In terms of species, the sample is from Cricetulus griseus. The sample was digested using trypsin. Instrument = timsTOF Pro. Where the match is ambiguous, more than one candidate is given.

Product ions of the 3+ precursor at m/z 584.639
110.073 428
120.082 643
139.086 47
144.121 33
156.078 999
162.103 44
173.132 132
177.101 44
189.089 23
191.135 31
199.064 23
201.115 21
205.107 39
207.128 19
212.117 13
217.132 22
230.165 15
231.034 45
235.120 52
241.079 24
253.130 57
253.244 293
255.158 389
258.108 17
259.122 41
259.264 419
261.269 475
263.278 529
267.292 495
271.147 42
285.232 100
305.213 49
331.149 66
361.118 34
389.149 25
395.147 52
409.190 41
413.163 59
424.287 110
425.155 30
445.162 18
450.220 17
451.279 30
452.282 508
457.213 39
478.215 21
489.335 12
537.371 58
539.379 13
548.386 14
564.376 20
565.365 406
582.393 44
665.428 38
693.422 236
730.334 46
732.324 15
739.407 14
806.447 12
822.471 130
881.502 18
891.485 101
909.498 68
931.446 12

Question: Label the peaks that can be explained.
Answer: 110.073 (immonium H); 120.082 (immonium F); 156.078 (y1); 235.120 (y2-H2O); 253.130 (y2); 258.108 (int(QE)); 305.213 (tag ion); 395.147 (y3-H2O); 413.163 (y3); 424.287 (a1); 452.282 (b1); 478.215 (int(FGIC(+57.02))); 537.371 (a2); 565.365 (b2); 665.428 (a3); 693.422 (b3); 730.334 (y6); 822.471 (b4); 881.502 (a5); 891.485 (b5-H2O); 909.498 (b5)

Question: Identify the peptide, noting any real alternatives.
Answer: (+304.21)-FIQESIFGIC(+57.02)PH
Confidence in the match: very high

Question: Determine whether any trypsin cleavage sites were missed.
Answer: Zero missed sites.

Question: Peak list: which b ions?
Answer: b1, b2, b3, b4 and b5.

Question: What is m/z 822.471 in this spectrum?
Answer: The ion observed at m/z 822.471 is b4. It represents the first 4 residues (FIQE), charge 1+.